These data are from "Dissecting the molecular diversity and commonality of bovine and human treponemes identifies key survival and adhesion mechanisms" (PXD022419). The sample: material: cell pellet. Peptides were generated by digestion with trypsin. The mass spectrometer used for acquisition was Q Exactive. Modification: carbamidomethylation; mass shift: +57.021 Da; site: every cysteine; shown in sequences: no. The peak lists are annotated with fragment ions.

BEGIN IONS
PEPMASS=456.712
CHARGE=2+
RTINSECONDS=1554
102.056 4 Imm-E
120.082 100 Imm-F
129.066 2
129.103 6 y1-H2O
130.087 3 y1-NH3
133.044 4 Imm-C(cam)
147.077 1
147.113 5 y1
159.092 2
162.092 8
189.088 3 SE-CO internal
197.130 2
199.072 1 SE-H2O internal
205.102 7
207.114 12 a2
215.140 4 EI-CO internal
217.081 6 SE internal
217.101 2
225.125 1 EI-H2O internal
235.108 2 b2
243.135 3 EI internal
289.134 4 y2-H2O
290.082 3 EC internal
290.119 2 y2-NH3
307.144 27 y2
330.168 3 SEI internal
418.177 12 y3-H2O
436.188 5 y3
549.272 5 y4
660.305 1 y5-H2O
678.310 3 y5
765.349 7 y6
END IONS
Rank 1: FSEIECK (confident)
Modifications: only the fixed ones
Molecular formula: C39H61N9O14S
Bond coverage: 6 of 6
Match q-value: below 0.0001
Measured neutral mass: 911.409 Da